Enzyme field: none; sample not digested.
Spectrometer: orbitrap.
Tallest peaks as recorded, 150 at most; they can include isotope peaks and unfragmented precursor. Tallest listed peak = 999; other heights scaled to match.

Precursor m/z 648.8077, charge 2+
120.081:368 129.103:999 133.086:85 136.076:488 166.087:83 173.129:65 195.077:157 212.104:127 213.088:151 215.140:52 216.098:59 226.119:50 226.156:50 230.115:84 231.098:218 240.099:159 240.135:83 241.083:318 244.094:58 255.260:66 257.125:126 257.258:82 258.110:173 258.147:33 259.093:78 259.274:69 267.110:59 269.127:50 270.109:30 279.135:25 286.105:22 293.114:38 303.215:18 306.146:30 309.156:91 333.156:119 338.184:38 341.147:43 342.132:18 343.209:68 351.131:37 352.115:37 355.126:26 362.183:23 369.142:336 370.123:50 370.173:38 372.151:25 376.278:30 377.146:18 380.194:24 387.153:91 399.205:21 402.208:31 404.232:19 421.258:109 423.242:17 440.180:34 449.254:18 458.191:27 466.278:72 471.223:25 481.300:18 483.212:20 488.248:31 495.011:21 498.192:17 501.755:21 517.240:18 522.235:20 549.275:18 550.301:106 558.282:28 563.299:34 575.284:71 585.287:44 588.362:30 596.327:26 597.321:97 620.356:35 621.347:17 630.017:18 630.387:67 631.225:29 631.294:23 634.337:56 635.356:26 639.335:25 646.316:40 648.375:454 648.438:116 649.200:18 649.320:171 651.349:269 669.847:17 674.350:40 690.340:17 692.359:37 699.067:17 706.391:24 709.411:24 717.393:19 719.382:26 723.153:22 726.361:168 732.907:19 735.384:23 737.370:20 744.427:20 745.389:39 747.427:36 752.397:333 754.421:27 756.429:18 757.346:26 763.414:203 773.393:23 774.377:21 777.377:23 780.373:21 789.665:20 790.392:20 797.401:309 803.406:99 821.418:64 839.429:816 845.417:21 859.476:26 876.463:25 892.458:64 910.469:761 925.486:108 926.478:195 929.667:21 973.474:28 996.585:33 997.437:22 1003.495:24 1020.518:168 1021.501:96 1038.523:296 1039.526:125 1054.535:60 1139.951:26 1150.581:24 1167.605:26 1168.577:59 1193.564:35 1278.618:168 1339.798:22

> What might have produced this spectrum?
EEQASTTERVF - very high

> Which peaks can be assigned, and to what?
* 166.09 = y1
* 421.26 = y3
* 550.30 = y4
* 651.35 = y5
* 752.40 = y6
* 839.43 = y7
* 910.47 = y8
* 1038.52 = y9
* 259.09 = b2
* 387.15 = b3
* 458.19 = b4
* 404.23 = y3-NH3
* 821.42 = y7-H2O
* 892.46 = y8-H2O
* 1020.52 = y9-H2O
* 1021.50 = y9-NH3
* 575.28 = y10-H2O^2
* 241.08 = b2-H2O
* 369.14 = b3-H2O
* 370.12 = b3-NH3
* 440.18 = b4-H2O
* 231.10 = a2
* 230.12 = internal-EQ-CO
* 240.10 = internal-EQ-H2O
* 258.11 = internal-EQ
* 488.25 = internal-TTER
* 120.08 = imm. F
* 1039.53 = y9+i

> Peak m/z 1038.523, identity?
The peak at m/z 1038.523 is y9: the last 9 residues (QASTTERVF), charge 1+.

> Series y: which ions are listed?
y1, y3, y4, y5, y6, y7, y8 and y9.

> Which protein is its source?
Cullin-4B (CUL4B, Q13620), residues 833 to 843.